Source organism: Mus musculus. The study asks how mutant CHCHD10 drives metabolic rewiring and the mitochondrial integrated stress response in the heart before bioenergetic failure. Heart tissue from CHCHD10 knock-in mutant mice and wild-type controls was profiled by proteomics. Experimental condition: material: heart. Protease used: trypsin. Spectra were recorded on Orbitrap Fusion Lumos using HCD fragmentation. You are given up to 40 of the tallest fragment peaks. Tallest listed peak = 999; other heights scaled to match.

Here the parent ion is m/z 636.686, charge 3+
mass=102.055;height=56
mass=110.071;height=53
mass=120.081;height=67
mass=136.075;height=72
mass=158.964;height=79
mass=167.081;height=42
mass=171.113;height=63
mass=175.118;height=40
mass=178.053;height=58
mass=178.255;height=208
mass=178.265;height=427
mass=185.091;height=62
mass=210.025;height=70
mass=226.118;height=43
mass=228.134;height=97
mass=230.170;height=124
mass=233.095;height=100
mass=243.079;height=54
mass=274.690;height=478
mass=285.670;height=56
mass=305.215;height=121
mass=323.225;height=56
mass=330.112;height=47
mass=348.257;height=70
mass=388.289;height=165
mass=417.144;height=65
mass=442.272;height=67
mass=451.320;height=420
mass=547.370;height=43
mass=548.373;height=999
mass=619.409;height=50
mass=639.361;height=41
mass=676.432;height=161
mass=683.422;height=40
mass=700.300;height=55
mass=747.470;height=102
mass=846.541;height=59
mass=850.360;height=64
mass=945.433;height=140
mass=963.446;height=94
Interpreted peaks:
* 102.055 = a1
* 171.113 = int. VA
* 226.118 = int. GAP
* 228.134 = int. LN
* 233.095 = a2
* 243.079 = b2-H2O
* 274.690 = y2^2+
* 305.215 = tag ion
* 330.112 = b3-H2O
* 417.144 = b4-H2O
* 451.320 = y1
* 548.373 = y2
* 619.409 = y3
* 676.432 = y4
* 747.470 = y5
* 846.541 = y6
* 850.360 = b8
* 945.433 = b9-H2O
* 963.446 = b9
What it could be:
* EMSSSTLNLVVAGAPK[+304.2071], 99%
Formula: C76[13C]7H143N19[15N]2O27S
Matched intensity: 63%
Bond coverage: 8 of 15
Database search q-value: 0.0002